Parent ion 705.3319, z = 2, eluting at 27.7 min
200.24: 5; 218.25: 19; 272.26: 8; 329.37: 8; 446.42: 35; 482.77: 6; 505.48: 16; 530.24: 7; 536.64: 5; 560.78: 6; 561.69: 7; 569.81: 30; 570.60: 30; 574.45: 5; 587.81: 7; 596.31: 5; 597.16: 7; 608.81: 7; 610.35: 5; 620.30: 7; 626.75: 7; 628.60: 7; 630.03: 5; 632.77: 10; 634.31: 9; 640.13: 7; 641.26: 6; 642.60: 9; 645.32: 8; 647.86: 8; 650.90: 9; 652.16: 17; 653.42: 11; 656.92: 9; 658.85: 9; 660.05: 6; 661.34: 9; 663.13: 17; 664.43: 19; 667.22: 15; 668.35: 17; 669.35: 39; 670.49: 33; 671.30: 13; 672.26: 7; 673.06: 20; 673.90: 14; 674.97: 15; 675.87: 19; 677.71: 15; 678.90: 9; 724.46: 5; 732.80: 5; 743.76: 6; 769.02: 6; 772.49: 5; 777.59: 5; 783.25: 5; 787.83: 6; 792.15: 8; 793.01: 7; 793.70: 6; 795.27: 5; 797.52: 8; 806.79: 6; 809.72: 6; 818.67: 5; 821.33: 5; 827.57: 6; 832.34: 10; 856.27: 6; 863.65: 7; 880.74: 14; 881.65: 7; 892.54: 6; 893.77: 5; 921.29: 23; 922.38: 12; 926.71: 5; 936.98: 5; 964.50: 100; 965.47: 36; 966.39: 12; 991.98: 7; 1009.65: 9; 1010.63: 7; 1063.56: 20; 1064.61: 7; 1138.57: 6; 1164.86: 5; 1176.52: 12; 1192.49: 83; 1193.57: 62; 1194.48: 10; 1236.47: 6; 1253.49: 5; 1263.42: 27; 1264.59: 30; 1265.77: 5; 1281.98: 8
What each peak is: 218.25 (y2 +AK), 446.42 (y4 +VE), 724.46 (y6 +YD), 880.74 (y7 +R), 1009.65 (y8 +E), 505.48 (y8^2), 1138.57 (y9 +E), 569.81 (y9^2), 272.26 (b2 +(cam)-VD), 530.24 (b4 +EE), 964.50 (b7 +RYD), 1063.56 (b8 +V), 1192.49 (b9 +E), 200.24 (y2-H2O), 668.35 (b5-H2O), 669.35 (b5-NH3), 832.34 (b6-NH3), 881.65 (y7 13C), 965.47 (b7 13C), 1010.63 (y8 13C), 1064.61 (b8 13C), 1193.57 (b9 13C)
Best match: (cam)-VDEERYDVEAK (prob. 90%)
PTMs: carbamidomethylation on the N-terminus; Calculated monoisotopic mass: 1408.6470 Da; Precursor error: +1.6 ppm; Intensity explained: 42%; Backbone bonds with an ion: 7 of 10; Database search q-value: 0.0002; Source protein: Troponin I, cardiac muscle (Tnni3, P48787); Organism: Mus musculus

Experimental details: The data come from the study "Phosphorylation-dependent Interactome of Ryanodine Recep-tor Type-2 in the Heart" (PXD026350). The specimen is from Mus musculus. Conditions of this sample: material: heart ventricle lysate; treatment: no antibody (beads only). The enzyme used for digestion was trypsin. Fragment spectra were generated by CID and measured on LTQ Orbitrap Discovery. Fragments were measured at unit resolution, so match them within 0.5 m/z.